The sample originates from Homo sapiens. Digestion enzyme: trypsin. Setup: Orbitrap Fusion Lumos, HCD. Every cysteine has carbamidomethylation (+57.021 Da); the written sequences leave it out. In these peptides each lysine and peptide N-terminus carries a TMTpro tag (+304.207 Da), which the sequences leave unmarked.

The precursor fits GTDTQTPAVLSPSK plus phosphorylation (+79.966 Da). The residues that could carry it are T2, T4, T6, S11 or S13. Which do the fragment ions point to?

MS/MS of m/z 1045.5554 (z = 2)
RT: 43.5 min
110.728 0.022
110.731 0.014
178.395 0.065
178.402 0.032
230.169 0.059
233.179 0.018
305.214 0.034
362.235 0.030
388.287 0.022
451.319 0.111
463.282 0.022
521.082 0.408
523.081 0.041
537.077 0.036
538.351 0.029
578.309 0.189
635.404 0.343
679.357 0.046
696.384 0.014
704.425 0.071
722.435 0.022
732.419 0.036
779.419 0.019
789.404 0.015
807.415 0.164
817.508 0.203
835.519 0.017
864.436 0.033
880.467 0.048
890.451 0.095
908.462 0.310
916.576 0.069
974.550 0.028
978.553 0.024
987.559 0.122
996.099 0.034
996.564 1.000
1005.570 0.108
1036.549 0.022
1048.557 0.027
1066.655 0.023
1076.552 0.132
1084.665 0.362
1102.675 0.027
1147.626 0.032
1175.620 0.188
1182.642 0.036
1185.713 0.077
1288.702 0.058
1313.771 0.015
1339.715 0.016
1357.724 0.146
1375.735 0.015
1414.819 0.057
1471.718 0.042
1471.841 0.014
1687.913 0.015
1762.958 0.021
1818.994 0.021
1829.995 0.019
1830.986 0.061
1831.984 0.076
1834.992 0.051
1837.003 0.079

The modification resides on S11; written in full, GTDTQTPAVLS(ph)PSK. Ion evidence (y2 at 538.351 and y3 at 635.404) fits S11, not S13. b6 at 908.462, b8 at 1076.552 and b9 at 1175.620 will fit S11 but will not fit T6. What is seen for b5 at 807.415, b6 at 908.462 and b9 at 1175.620 fits S11 and does not fit T4.

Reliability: confident
Annotated peaks: 996.564 (precursor-H3PO4^2), 1084.665 (y8-H3PO4), 635.404 (y3), 908.462 (b6), 817.508 (y5-H3PO4), 578.309 (b3), 1175.620 (b9), 807.415 (b5), 1357.724 (b11-H3PO4), 1076.552 (b8), 451.319 (y1), 890.451 (b6-H2O), 1185.713 (y9-H3PO4), 704.425 (y4-H3PO4), 916.576 (y6-H3PO4), 1288.702 (b10), 1414.819 (y11-H3PO4), 880.467 (a6), 679.357 (b4), 1182.642 (y8), 305.214 (tag ion), 1147.626 (a9), 362.235 (b1), 538.351 (y2), 1048.557 (a8), 463.282 (b2), 1036.549 (precursor-H2O^2), 779.419 (a5), 1313.771 (y10-H3PO4), 789.404 (b5-H2O)